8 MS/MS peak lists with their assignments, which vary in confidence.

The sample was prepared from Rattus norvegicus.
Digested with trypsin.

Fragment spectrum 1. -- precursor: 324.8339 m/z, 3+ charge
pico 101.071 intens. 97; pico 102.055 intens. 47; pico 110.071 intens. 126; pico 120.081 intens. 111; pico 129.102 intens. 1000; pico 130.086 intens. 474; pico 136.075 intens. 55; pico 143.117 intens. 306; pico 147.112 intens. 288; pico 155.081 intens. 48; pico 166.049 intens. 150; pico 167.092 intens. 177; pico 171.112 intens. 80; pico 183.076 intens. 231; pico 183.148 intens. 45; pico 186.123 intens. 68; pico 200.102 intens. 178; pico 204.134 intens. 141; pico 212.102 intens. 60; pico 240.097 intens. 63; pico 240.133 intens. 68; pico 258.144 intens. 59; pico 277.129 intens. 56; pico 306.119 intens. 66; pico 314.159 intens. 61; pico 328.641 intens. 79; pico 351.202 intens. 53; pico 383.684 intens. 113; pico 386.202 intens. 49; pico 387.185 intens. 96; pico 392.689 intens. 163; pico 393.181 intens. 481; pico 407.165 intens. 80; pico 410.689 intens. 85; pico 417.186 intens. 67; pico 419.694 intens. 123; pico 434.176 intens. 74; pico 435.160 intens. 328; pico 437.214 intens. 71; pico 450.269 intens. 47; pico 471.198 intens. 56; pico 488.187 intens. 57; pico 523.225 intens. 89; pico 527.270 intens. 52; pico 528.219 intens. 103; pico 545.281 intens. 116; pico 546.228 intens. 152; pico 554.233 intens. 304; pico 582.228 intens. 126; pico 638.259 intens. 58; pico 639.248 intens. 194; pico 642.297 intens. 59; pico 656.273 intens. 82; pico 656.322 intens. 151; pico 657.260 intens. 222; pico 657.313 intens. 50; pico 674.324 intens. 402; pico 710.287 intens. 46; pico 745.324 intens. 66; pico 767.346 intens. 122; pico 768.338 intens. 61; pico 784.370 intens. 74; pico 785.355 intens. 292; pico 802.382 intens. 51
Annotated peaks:
mz,ion
147.112,y1 +K
204.134,y2 +G
351.202,y3 +F
545.281,y4 +H[Carbamidomethyl]
674.324,y5 +E
802.382,y6 +Q
437.214,y7^2+ +A
171.112,b2 +VA
129.102,y1-H2O
130.086,y1-NH3
186.123,y2-H2O
527.270,y4-H2O
784.370,y6-H2O
785.355,y6-NH3
392.689,y6-H2O^2+
393.181,y6-NH3^2+
143.117,a2
471.198,int EH[Carbamidomethyl]F
523.225,int AQEH[Carbamidomethyl]
528.219,int EH[Carbamidomethyl]FG
101.071,Imm-Q
102.055,Imm-E
110.071,Imm-H
120.081,Imm-F
Candidate: VAQEH[Carbamidomethyl]FGK
How sure: 0.75
Next best: none

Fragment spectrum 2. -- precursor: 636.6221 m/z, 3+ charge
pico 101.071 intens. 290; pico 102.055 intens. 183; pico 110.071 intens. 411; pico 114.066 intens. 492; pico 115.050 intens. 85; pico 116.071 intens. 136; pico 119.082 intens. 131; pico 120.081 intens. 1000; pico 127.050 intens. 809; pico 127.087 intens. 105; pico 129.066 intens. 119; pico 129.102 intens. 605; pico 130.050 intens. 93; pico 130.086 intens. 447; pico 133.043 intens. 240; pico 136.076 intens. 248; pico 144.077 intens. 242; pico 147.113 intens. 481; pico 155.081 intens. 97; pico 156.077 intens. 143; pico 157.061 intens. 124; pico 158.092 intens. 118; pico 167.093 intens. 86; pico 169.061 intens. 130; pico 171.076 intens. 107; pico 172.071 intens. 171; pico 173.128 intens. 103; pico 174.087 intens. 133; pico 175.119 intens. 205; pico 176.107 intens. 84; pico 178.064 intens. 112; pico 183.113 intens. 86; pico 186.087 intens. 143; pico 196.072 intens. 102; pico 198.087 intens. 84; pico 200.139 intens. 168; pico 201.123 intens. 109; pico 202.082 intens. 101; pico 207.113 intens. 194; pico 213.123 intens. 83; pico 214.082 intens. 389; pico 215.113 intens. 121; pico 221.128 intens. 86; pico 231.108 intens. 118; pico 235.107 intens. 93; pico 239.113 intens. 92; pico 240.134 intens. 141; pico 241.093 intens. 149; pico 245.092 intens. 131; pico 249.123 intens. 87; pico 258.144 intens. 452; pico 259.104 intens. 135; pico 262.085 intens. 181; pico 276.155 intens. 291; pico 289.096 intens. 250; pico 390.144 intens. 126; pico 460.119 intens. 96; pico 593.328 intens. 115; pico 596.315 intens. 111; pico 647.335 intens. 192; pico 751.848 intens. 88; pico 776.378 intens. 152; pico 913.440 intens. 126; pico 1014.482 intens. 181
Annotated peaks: none
Candidate: no reliable match

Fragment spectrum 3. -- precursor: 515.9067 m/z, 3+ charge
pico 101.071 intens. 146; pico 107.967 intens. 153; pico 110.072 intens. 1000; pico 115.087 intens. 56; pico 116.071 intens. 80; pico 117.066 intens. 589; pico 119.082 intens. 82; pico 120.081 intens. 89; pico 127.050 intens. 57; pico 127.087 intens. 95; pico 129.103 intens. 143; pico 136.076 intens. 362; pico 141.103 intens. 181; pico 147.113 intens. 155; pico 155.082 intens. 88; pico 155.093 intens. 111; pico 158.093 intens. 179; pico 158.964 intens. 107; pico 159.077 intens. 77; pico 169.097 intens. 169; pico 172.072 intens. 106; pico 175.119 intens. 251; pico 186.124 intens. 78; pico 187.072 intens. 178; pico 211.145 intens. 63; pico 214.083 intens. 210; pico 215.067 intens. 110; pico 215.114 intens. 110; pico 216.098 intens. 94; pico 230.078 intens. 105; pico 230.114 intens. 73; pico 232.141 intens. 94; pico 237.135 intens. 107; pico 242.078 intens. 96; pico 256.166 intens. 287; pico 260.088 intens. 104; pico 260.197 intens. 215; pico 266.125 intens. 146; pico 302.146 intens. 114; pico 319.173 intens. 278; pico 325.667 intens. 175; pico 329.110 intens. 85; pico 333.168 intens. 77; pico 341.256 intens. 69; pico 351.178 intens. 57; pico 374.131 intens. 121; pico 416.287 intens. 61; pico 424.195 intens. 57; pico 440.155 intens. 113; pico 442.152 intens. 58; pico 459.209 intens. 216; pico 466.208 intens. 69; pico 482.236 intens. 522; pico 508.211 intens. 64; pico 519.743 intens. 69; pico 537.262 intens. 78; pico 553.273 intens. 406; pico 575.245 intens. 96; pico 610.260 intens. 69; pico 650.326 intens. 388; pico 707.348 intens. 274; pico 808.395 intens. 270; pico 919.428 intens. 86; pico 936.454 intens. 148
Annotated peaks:
mz,ion
175.119,y1 +R
232.141,y2 +G
319.173,y3 +S
482.236,y4 +Y
553.273,y5 +A
650.326,y6 +P
325.667,y6^2+
707.348,y7 +G
808.395,y8 +T
936.454,y9 +Q
537.262,y10^2+ +H
260.088,b2 +[Carbamidomethyl]-SD
374.131,b3 +N
610.260,b5 +VH
158.093,y1-NH3
215.114,y2-NH3
302.146,y3-NH3
919.428,y9-NH3
242.078,b2-H2O
117.066,a1
127.087,int GP-CO
141.103,int PA-CO
155.082,int GP
159.077,int TG
169.097,int PA
230.078,int DN
230.114,int QT
237.135,int VH
266.125,int HQ
351.178,int NVH
424.195,int HQTG
466.208,int DNVH
101.071,Imm-Q
110.072,Imm-H
136.076,Imm-Y
Candidate: [Carbamidomethyl]-SDNVHQTGPAYSGR
How sure: 0.75
Next best: none

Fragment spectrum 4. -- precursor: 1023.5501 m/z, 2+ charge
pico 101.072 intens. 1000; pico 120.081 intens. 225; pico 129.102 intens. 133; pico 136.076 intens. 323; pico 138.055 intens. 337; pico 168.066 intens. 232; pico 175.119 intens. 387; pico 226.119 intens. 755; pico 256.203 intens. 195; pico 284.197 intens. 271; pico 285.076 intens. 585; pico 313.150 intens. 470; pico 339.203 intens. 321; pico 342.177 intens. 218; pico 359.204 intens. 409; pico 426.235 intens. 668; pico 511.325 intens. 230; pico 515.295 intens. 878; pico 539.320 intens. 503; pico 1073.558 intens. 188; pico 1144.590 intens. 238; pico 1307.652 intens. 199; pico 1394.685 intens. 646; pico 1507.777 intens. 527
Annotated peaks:
mz,ion
175.119,y1 +R
359.204,y3 +PS
1073.558,y10
1144.590,y11 +A
1394.685,y13 +YS
1507.777,y14 +I
313.150,b3 +SPQ
426.235,b4 +L
539.320,b5 +L
342.177,y3-NH3
511.325,a5
226.119,int PQ
339.203,int PQL
101.072,Imm-Q
136.076,Imm-Y
Candidate: SPQLLIYSATSLAD[Carbamidomethyl]GIPSR
How sure: 0.35
Next best: none

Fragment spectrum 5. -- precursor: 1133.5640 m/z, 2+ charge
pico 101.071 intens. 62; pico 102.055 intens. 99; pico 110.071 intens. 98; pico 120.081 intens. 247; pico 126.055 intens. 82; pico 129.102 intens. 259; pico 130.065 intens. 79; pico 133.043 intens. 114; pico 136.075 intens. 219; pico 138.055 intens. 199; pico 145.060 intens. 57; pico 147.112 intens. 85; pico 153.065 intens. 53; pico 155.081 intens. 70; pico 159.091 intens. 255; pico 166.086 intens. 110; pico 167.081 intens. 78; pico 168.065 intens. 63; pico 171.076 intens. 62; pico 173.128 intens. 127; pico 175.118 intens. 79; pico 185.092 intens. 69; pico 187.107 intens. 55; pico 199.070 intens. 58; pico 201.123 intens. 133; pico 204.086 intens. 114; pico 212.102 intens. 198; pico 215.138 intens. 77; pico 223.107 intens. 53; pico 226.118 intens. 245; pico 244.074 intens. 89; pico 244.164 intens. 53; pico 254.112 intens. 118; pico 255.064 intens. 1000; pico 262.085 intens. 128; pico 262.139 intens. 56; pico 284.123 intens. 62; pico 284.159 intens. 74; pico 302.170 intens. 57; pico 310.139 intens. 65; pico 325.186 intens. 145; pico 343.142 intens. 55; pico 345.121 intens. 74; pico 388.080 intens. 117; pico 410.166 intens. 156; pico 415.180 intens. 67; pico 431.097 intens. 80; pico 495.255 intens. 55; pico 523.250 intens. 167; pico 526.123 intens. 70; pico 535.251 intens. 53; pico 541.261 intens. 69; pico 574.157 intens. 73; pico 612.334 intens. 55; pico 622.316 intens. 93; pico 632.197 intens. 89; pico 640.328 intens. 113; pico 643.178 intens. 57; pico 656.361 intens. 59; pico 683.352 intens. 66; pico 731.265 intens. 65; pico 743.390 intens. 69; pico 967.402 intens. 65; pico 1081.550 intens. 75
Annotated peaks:
mz,ion
166.086,y1 +F
223.107,y2 +G
310.139,y3 +S
541.261,b6
640.328,b7 +V
1081.550,b11
199.070,b2-H2O
410.166,b5-H2O
523.250,b6-H2O
622.316,b7-H2O
683.352,b14-NH3^2+
102.055,a1
612.334,a7
120.081,Imm-F
133.043,Imm-C(cam)
Candidate: ESGPGLVKPSETLSLTC[Carbamidomethyl]TVSGF
How sure: 0.90
Next best: none
Modifications: carbamidomethylation on C17
Intensity explained: 21%
Specificity: one end was not made by the enzyme

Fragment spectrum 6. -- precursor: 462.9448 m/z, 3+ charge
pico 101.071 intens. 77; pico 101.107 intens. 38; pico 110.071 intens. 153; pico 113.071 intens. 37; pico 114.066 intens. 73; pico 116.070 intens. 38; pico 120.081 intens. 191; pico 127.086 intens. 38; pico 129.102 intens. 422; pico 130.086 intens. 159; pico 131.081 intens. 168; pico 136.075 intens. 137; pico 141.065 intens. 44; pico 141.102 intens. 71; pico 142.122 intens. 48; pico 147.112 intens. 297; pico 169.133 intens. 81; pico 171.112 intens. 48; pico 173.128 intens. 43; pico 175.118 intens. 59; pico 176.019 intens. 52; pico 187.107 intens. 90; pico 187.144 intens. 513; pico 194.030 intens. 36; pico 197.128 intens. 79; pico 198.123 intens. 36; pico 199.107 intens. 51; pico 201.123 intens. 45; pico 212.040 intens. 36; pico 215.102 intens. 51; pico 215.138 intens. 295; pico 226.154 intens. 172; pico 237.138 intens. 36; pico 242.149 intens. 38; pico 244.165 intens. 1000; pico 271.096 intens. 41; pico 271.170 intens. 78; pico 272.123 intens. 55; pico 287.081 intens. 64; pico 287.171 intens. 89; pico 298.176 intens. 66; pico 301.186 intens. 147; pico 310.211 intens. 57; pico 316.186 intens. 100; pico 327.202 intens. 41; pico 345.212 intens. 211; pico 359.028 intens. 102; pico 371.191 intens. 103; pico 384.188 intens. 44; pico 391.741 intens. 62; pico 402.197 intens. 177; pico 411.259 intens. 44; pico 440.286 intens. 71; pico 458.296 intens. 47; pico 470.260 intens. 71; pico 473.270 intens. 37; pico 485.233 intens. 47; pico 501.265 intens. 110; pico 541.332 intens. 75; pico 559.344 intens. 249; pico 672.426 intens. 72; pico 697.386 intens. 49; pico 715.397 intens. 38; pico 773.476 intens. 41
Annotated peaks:
mz,ion
147.112,y1 +K
244.165,y2 +P
345.212,y3 +T
458.296,y4 +L
559.344,y5 +T
672.426,y6 +I
773.476,y7 +T
287.171,b2 +[Carbamidomethyl]-TK
402.197,b3 +D
501.265,b4 +V
715.397,b6 +LT
129.102,y1-H2O
130.086,y1-NH3
226.154,y2-H2O
327.202,y3-H2O
440.286,y4-H2O
541.332,y5-H2O
271.170,y5-H2O^2+
384.188,b3-H2O
697.386,b6-H2O
131.081,a1
473.270,a4
171.112,int TP-CO
187.107,int DV-CO
187.144,int LT-CO
197.128,int LT-H2O
199.107,int TP
215.102,int DV
215.138,int LT
298.176,int TIT-H2O
316.186,int TIT
101.107,Imm-K
Candidate: [Carbamidomethyl]-TKDVLTITLTPK
How sure: 0.70
Next best: none

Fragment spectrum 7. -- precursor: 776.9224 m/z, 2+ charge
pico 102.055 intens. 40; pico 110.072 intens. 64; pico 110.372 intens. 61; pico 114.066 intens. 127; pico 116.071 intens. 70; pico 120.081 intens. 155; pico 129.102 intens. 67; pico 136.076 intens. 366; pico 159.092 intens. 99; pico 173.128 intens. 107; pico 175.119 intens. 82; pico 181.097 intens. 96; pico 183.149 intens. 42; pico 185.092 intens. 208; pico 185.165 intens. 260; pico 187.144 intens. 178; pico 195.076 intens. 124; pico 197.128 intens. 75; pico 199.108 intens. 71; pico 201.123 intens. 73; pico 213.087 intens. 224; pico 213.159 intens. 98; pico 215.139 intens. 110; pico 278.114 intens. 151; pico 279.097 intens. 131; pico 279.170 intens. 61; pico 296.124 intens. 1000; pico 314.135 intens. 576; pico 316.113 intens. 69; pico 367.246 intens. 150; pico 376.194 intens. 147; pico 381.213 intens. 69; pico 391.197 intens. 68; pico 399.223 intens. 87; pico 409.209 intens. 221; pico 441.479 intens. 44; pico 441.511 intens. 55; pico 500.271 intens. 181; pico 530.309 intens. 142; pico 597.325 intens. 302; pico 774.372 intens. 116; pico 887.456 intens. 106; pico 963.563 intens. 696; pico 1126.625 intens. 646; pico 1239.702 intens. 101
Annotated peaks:
mz,ion
500.271,y5
597.325,y6 +P
963.563,y9 +PLR
1126.625,y10 +Y
1239.702,y11 +I
213.087,b2 +DP
314.135,b3 +T
201.123,y2-H2O
195.076,b2-H2O
296.124,b3-H2O
409.209,b4-H2O
185.092,a2
181.097,int PT-H2O
187.144,int TI-CO
197.128,int TI-H2O
199.108,int PT
215.139,int TI
367.246,int PLR
530.309,int YPLR
136.076,Imm-Y
Candidate: DPTIYPLRPPPSLS
How sure: 0.90
Next best: none
Modifications: none
Intensity explained: 70%
Specificity: one end was not made by the enzyme

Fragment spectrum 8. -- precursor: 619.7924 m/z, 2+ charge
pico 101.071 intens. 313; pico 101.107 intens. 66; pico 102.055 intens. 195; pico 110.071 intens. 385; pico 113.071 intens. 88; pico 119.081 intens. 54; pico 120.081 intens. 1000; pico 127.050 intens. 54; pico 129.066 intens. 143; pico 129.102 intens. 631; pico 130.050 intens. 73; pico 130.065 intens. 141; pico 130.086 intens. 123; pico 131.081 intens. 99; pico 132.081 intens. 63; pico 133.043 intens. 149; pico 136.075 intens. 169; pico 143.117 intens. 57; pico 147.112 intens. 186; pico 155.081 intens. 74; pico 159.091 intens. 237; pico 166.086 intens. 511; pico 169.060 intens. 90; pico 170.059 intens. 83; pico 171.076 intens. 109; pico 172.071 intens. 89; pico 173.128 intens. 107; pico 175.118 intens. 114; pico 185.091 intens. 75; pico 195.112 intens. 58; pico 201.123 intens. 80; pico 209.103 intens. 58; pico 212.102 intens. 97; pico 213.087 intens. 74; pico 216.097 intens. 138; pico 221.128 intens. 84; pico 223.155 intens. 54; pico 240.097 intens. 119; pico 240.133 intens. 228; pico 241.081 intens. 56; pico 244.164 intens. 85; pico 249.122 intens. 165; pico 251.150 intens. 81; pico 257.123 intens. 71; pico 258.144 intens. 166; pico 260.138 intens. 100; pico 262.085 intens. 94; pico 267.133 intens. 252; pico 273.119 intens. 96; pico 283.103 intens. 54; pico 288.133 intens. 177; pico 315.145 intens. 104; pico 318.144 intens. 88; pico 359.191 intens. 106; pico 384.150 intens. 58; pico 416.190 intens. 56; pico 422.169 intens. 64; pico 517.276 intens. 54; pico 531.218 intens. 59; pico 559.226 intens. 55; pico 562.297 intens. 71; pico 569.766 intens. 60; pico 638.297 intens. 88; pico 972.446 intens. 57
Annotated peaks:
mz,ion
166.086,y1 +F
267.133,y2 +T
258.144,b2 +KE
359.191,b3 +T
972.446,b8
249.122,y2-H2O
240.133,b2-H2O
101.107,a1
273.119,int GNT
416.190,int TWQ
101.071,Imm-Q
102.055,Imm-E
120.081,Imm-F
159.091,Imm-W
Candidate: KETWQQGNTF
How sure: 0.55
Next best: none